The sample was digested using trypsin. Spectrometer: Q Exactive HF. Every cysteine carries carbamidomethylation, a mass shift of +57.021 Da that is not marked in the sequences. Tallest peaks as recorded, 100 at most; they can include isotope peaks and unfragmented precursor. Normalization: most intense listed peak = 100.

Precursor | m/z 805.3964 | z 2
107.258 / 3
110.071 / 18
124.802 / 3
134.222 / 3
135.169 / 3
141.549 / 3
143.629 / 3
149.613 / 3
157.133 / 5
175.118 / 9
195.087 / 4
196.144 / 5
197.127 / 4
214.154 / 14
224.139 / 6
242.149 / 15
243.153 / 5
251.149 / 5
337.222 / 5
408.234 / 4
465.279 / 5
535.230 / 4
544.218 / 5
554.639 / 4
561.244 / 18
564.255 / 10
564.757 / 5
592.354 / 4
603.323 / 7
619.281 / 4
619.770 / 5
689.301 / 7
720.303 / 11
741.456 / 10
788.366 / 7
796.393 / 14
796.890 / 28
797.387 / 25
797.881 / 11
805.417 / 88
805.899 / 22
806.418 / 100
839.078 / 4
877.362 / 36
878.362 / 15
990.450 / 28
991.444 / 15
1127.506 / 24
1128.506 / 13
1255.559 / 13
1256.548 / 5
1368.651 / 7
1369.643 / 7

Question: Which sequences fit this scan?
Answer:
1. QIIQHLGMQPCER	good

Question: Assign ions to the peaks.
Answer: 175.118 y1+, 561.244 y4+, 689.301 y5+, 877.362 y7+, 990.450 y8+, 1127.506 y9+, 564.255 y9++, 1255.559 y10+, 1368.651 y11+, 242.149 b2+, 544.218 y4-NH3+, 619.281 y10-H2O++, 619.770 y10-NH3++, 224.139 b2-H2O+, 337.222 b3-H2O+, 465.279 b4-H2O+, 603.323 b5-NH3+, 214.154 a2+, 796.393 precursor-H2O++, 796.890 precursor-NH3++, 251.149 int. HL, 110.071 immonium H, 243.153 b2+ M+1, 564.757 y9++ M+1, 797.387 precursor-NH3++ M+1, 878.362 y7+ M+1, 1128.506 y9+ M+1, 1369.643 y11+ M+1

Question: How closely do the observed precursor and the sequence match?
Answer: That is an error of -5.1 ppm, since the calculated m/z is 805.4005.